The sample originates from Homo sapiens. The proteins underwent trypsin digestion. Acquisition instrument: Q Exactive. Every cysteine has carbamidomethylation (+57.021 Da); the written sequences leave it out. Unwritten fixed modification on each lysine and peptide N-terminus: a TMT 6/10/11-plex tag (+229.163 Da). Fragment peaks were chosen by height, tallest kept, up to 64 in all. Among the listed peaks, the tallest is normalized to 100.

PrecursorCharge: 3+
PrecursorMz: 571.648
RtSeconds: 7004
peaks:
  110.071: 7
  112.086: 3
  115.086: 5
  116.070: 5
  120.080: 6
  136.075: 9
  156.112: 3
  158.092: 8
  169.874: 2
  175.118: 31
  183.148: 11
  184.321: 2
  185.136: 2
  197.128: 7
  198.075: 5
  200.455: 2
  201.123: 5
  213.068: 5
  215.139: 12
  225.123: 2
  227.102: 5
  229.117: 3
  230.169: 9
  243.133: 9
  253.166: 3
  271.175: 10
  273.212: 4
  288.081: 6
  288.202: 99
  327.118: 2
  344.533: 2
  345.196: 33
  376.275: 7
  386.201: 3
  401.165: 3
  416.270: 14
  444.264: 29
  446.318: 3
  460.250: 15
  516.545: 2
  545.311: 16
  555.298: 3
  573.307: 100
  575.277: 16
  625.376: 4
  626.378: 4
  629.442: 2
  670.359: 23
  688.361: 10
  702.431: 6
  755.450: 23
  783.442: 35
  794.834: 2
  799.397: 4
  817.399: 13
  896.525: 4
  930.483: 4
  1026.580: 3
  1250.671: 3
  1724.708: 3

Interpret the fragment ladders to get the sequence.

Neutral mass 1711.922 Da (precursor m/z 571.648, 3+).

y ions, from the C-terminus, starting at water plus a proton (19.018):
y1 175.118: +156.100 = R
y2 288.202: +113.084 = L/I
y4 460.250: +172.048 = a mass that would fit D + G
y5 575.277: +115.027 = D
y6 688.361: +113.084 = L/I
y7 817.399: +129.038 = E
y8 930.483: +113.084 = L/I
Intact peptide (MH+) less the final y ion: 782.45 = an open gap

Reading the b ions from the N-terminus, with a proton (1.007) as the start:
b1 345.196: +344.189 = D with the terminal +229.16
b2 444.264: +99.068 = V
b3 573.307: +129.043 = E
b4 670.359: +97.052 = P
b5 783.442: +113.083 = L/I
b6 896.525: +113.083 = L/I

What the steps support is DVEPLLELD[172.048]LR; they leave the rest open. I and L are not distinguished.

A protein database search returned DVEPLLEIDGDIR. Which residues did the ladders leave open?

Gap 172.048 -> GD (172.048)
Calculated mass 1711.920 Da; observed 1711.922 Da.

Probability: 99%
Fragment assignments:
mz,ion
112.086,immonium R-NH3
158.092,y1-NH3
175.118,y1
201.123,internal VE-CO
215.139,internal LE-CO
225.123,internal LE-H2O
227.102,internal EP
229.117,internal VE
230.169,tag ion
243.133,internal LE
271.175,y2-NH3
288.081,internal DGD
288.202,y2
345.196,b1
386.201,y3-NH3
401.165,internal IDGD
416.270,a2
444.264,b2
460.250,y4
545.311,a3
555.298,b3-H2O
573.307,b3
575.277,y5
670.359,b4
688.361,y6
755.450,a5
783.442,b5
799.397,y7-H2O
817.399,y7
896.525,b6
930.483,y8